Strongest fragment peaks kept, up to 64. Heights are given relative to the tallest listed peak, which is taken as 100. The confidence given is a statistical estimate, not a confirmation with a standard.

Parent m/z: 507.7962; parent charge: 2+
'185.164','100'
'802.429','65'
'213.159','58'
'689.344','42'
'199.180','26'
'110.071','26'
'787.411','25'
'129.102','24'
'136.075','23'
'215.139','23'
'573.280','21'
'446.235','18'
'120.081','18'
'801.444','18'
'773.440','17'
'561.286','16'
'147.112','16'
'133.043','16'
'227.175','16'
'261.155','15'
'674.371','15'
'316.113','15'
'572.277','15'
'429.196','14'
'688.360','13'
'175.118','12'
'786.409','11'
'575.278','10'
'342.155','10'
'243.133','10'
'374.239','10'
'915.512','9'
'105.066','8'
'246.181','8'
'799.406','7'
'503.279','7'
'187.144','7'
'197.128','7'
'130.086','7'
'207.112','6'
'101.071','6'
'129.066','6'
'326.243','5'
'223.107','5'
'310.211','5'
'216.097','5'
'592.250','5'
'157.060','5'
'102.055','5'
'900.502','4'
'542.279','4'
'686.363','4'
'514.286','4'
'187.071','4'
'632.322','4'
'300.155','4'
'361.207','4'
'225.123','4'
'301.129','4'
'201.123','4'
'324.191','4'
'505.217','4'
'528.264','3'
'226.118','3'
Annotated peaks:
* 185.164 = a2
* 802.429 = y7
* 213.159 = b2
* 689.344 = y6
* 129.102 = y1-H2O
* 147.112 = y1
* 261.155 = y2
* 316.113 = int. GEE
* 429.196 = int. LGEE
* 374.239 = y3
* 915.512 = y8
* 503.279 = y4
* 130.086 = y1-NH3
* 326.243 = b3
* 102.055 = Imm-E
* 632.322 = y5
* 300.155 = int. LGE
Peptide: VLLGEELNK - 0.99
Molecular formula: C45H79N11O15 | Monoisotopic mass: 1013.5757 Da | Share of listed intensity explained: 45% | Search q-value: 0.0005 | Neutral mass: 1013.578 Da | Order not shown by the fragments: none

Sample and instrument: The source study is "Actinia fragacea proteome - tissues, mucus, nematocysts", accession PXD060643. The biological source of the sample is Actinia fragacea. Sample conditions: material: nematocysts; extract: SDT buffer protein extract, trypsin digest. Digestion: trypsin. Instrument | Q Exactive HF.